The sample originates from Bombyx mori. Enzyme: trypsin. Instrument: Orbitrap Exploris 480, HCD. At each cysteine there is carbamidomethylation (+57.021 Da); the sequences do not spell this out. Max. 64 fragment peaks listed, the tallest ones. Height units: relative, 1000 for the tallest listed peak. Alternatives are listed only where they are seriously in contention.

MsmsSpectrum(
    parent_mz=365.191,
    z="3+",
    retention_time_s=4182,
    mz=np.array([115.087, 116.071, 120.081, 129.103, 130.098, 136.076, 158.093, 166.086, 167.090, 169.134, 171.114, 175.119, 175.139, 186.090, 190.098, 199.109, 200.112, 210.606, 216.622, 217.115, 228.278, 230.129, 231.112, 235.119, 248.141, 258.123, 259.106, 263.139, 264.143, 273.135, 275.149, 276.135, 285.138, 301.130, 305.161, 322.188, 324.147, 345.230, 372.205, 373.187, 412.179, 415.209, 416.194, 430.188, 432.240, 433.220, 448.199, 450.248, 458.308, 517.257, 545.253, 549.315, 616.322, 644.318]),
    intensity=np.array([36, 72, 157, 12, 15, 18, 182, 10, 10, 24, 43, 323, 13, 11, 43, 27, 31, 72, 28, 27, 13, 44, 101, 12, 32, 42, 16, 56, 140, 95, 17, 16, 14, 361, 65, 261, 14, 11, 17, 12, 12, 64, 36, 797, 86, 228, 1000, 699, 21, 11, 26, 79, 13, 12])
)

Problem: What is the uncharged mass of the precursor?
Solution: The m/z less the proton mass (1.00728), all multiplied by 3, is 1092.551 Da.

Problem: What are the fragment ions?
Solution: [(175.119, "y1"), (322.188, "y2"), (450.248, "y3"), (549.315, "y4"), (301.130, "b2"), (448.199, "b3"), (545.253, "b4"), (644.318, "b5"), (158.093, "y1-NH3"), (305.161, "y2-NH3"), (432.240, "y3-H2O"), (433.220, "y3-NH3"), (217.115, "y3-NH3^2"), (430.188, "b3-H2O"), (273.135, "a2"), (517.257, "a4"), (616.322, "a5"), (248.141, "internal-QF-CO"), (276.135, "internal-QF"), (120.081, "imm(F)"), (136.076, "imm(Y)")]

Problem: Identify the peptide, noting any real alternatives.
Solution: HYFPVQFR
P(correct): 99%

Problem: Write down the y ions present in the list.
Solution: y1, y2, y3 and y4.